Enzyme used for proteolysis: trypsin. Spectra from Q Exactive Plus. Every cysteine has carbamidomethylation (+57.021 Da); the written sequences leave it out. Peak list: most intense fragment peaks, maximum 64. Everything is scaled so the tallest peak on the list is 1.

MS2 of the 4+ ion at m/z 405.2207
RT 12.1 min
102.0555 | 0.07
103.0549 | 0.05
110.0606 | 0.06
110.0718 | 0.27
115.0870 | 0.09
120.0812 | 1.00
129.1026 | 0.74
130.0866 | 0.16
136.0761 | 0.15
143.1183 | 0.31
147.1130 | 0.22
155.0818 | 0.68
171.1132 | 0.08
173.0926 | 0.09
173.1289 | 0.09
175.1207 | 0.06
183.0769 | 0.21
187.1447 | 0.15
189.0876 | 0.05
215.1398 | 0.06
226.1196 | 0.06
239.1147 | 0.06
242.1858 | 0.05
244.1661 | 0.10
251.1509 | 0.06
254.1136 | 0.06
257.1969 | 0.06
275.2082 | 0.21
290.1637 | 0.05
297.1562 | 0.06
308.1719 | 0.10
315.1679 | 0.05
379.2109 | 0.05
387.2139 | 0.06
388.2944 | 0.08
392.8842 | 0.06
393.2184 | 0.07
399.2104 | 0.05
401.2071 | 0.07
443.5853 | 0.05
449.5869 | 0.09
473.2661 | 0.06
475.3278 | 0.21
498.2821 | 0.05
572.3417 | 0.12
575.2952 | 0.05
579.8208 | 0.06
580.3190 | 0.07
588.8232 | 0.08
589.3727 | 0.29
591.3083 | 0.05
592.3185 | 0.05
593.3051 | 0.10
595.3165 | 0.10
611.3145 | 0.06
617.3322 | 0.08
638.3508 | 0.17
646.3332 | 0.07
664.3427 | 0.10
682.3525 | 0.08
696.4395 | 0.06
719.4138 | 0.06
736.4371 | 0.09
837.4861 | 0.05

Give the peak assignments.
102.0555 a1, 110.0718 imm(H), 120.0812 imm(F), 129.1026 y1-H2O, 130.0866 y1-NH3, 143.1183 int(GI-CO), 147.1130 y1, 171.1132 int(GI), 173.0926 a2, 183.0769 b2-H2O, 239.1147 int(HT), 242.1858 int(IK), 251.1509 int(IH), 254.1136 b3-H2O, 257.1969 y2-H2O, 275.2082 y2, 297.1562 int(NSI-H2O), 308.1719 int(GIH), 315.1679 int(NSI), 379.2109 int(AGIH), 388.2944 y3, 392.8842 y10 3+, 393.2184 y10 3+ M+1, 449.5869 y12 3+, 473.2661 y13 3+, 475.3278 y4, 572.3417 y5-NH3, 579.8208 y10-H2O 2+, 580.3190 y10-H2O 2+ M+1, 588.8232 y10 2+, 589.3727 y5, 719.4138 y6-NH3, 736.4371 y6, 837.4861 y7

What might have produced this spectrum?
EAAGIHTTTFNSIKK, 0.99

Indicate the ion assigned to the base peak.
m/z 120.0812 is imm(F): the immonium ion of phenylalanine.